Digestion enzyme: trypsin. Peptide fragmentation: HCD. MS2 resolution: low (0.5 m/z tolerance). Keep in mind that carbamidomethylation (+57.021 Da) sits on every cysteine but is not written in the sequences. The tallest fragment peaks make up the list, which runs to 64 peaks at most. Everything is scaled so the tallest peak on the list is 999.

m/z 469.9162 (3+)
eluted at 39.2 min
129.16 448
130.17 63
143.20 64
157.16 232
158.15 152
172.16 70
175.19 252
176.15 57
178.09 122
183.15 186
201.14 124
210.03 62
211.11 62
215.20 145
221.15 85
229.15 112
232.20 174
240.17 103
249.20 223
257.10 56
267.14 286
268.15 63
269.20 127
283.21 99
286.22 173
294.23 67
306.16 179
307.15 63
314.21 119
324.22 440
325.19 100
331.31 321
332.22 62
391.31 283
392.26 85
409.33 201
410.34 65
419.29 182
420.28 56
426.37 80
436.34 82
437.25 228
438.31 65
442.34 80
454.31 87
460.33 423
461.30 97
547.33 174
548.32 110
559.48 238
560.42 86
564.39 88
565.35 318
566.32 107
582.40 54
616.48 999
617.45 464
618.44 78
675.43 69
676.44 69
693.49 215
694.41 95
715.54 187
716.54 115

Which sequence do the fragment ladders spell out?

The precursor is at m/z 469.9162, its charge is 3+, and its neutral mass is 1406.727 Da.

y ladder (C-terminus first), start = water + proton (19.018):
y1 175.19: +156.17 = R
y2 232.20: +57.01 = G
y3 331.31: +99.11 = V
y4 460.33: +129.02 = E
y5 559.48: +99.15 = V
y6 616.48: +57.00 = G
y7 715.54: +99.06 = V
Spacing between the final y ion and MH+: 692.19 = a stretch of undetermined residues

The b ladder begins at 1.007 (a proton) and is read from the N-terminus:
b2 267.14: +266.13 = a gap (could be E + H, in either order)
b3 324.22: +57.08 = G
b4 437.25: +113.03 = L/I
b5 565.35: +128.10 = K/Q
b6 693.49: +128.14 = K/Q

Partial sequence: <266.13>GL(K/Q)(K/Q)VGVEVGR. Mass does not tell L from I, so L stands for either.

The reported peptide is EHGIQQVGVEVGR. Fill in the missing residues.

- EH: calculated 266.102, observed 266.13
Whole peptide: calculated 1406.727 Da, measured 1406.727.

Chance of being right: 99%
Annotation: {"157.16": "y1-H2O", "175.19": "y1", "215.20": "y2-NH3", "232.20": "y2", "249.20": "b2-H2O", "267.14": "b2", "283.21": "b5++", "306.16": "b3-H2O", "314.21": "y3-NH3", "324.22": "b3", "331.31": "y3", "409.33": "a4", "419.29": "b4-H2O", "420.28": "b4-H2O iso1", "437.25": "b4", "438.31": "b4 iso1", "442.34": "y4-H2O", "460.33": "y4", "461.30": "y4 iso1", "547.33": "b5-H2O", "559.48": "y5", "560.42": "y5 iso1", "565.35": "b5", "566.32": "b5 iso1", "616.48": "y6", "675.43": "b6-H2O", "693.49": "b6", "694.41": "b6 iso1", "715.54": "y7"}